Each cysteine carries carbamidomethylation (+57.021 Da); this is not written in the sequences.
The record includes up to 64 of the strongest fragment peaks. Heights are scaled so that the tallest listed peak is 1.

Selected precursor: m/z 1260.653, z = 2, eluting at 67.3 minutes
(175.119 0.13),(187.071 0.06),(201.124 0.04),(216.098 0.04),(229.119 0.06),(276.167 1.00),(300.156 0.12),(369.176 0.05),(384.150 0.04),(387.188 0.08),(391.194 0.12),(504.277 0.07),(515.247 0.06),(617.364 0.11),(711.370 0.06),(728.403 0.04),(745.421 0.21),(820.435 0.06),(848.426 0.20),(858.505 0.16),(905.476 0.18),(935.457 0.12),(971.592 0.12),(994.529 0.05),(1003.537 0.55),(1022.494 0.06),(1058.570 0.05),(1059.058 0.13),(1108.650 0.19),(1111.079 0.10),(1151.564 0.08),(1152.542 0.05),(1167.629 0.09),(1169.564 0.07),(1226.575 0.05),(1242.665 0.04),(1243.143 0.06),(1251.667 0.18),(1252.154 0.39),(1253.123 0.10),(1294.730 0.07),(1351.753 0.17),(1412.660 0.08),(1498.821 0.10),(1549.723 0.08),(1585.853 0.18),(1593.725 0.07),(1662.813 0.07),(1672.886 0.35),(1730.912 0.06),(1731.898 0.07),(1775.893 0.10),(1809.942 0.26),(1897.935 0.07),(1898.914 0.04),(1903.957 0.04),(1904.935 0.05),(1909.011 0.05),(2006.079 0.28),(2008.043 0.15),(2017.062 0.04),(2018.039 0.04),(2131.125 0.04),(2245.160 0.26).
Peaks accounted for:
175.119: y(1) +R
276.167: y(2) +T
391.194: y(3) +D
504.277: y(4) +L
617.364: y(5) +L
745.421: y(6) +Q
858.505: y(7) +I
971.592: y(8) +L
1108.650: y(9) +H
1294.730: y(10) +W
1351.753: y(11) +G
1498.821: y(12) +F
1585.853: y(13) +S
1672.886: y(14) +S
1809.942: y(15) +H
905.476: y(15)++
1909.011: y(16) +V
2006.079: y(17) +P
1003.537: y(17)++
1111.079: y(19)++ +SQ
1167.629: y(20)++ +I
187.071: b(2) +GE
300.156: b(3) +I
387.188: b(4) +S
515.247: b(5) +Q
711.370: b(7) +PV
848.426: b(8) +H
935.457: b(9) +S
1022.494: b(10) +S
1169.564: b(11) +F
1226.575: b(12) +G
1412.660: b(13) +W
1549.723: b(14) +H
1662.813: b(15) +L
1775.893: b(16) +I
1903.957: b(17) +Q
2245.160: b(20) +LLD
728.403: y(6)-NH3
994.529: y(17)-H2O++
1058.570: y(18)-H2O++
1059.058: y(18)-NH3++
369.176: b(4)-H2O
1152.542: b(11)-NH3
820.435: a(8)
1252.154: prec-NH3++
201.124: IS internal
216.098: SQ internal
229.119: LD internal
1904.935: b(17) iso1
Candidates, best first:
1. GEISQPVHSSFGWHLIQLLDTR | almost certain, 99%
Bond coverage: 20 of 21 | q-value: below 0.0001 | Protein match: Chaperone SurA (surA, Q7N8V5) | Precursor neutral mass: 2519.291 Da | Residues the ladder does not order: G1-E2

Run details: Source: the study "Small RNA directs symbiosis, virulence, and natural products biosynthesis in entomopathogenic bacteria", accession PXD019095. The sample was taken from Photorhabdus laumondii. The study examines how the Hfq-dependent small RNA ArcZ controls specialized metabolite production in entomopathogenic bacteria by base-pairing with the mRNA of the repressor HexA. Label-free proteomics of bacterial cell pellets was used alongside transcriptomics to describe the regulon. The digesting enzyme was trypsin. Acquired on Q Exactive.